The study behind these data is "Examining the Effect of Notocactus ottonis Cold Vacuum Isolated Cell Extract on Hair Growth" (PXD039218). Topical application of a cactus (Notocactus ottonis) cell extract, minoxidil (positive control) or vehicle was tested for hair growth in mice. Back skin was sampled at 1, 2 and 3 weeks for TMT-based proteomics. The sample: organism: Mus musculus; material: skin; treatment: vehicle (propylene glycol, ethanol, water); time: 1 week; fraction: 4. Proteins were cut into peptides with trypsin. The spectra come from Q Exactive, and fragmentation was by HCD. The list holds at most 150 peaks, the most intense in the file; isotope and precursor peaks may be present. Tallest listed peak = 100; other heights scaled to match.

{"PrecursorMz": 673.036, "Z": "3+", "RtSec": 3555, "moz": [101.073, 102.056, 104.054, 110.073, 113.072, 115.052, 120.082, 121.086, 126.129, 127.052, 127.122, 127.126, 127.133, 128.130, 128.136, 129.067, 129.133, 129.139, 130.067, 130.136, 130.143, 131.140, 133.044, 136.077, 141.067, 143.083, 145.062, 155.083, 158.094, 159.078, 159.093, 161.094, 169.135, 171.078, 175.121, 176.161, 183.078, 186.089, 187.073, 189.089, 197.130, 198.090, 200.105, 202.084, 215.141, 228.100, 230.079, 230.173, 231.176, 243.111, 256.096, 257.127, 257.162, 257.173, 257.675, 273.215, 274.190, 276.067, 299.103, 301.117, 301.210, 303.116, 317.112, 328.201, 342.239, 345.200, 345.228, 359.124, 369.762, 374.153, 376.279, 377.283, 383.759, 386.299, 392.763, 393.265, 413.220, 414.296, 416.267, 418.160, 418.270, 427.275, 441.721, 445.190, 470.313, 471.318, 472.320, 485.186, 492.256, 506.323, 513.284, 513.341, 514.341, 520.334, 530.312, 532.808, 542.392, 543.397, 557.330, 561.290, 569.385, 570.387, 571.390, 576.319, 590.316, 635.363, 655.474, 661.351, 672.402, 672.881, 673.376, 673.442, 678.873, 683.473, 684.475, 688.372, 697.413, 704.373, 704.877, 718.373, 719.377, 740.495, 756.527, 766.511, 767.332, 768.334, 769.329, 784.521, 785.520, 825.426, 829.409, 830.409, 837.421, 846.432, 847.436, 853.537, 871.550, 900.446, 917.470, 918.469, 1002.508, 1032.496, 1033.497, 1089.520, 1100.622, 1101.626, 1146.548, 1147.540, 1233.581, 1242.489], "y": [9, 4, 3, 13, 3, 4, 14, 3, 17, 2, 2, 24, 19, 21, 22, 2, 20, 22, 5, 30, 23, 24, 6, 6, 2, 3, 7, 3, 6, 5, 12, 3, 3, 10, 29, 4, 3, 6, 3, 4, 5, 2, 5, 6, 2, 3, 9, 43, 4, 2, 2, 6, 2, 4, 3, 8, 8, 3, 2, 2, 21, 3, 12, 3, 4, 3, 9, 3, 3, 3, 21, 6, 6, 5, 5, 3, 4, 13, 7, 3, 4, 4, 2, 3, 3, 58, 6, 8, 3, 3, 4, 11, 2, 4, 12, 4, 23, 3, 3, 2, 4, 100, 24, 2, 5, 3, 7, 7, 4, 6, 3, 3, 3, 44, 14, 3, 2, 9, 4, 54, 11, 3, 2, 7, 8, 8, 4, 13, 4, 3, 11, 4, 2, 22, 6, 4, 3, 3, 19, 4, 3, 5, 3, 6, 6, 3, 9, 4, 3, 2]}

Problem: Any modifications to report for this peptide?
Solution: Yes. To report: a TMT 6/10/11-plex tag on the N-terminus.

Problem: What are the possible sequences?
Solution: [TMT6plex]-AIGVLTSGGDAQGMNAAVR
Certainty: confident, 99%
Lower-ranked matches: n/a

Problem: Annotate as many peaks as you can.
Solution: 101.073: imm Q; 104.054: imm M; 115.052: GG internal; 126.129: reporter; 127.052: SG-H2O internal; 127.122: reporter; 127.126: reporter; 127.133: reporter; 128.130: reporter; 128.136: reporter; 129.133: reporter; 129.139: reporter; 130.136: reporter; 130.143: reporter; 131.140: reporter; 143.083: AA internal; 145.062: SG internal; 158.094: y1-NH3; 159.078: DA-CO internal; 161.094: TS-CO internal; 171.078: TS-H2O internal; 175.121: y1; 186.089: QG internal; 187.073: DA internal; 189.089: TS internal; 197.130: LT-H2O internal; 200.105: AQ internal; 202.084: SGG internal; 215.141: LT internal; 230.079: GGD internal; 230.173: tag ion; 231.176: tag ion iso1; 257.127: AQG internal; 257.162: y2-NH3; 273.215: a1; 274.190: y2; 301.117: GGDA internal; 301.210: b1; 303.116: GMN internal; 317.112: SGGD internal; 328.201: y3-NH3; 345.228: y3; 374.153: GMNA internal; 386.299: a2; 414.296: b2; 416.267: y4; 471.318: b3; 472.320: b3 iso1; 513.284: y5-NH3; 530.312: y5; 542.392: a4; 543.397: a4 iso1; 570.387: b4; 571.390: b4 iso1; 655.474: a5; 661.351: y6; 683.473: b5; 684.475: b5 iso1; 718.373: y7; 719.377: y7 iso1; 756.527: a6; 766.511: b6-H2O; 784.521: b6; 785.520: b6 iso1; 829.409: y8-NH3; 830.409: y8-NH3 iso1; 846.432: y8; 847.436: y8 iso1; 853.537: b7-H2O; 871.550: b7; 900.446: y9-NH3; 917.470: y9; 918.469: y9 iso1; 1032.496: y10; 1033.497: y10 iso1; 1089.520: y11; 1100.622: b10; 1101.626: b10 iso1; 1146.548: y12; 1233.581: y13

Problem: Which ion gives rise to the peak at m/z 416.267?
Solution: The ion y4 gives the peak at m/z 416.267; it corresponds to the last 4 residues (AAVR), charge 1+.

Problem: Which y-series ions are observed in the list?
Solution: y1, y2, y3, y4, y5, y6, y7, y8, y9, y10, y11, y12 and y13.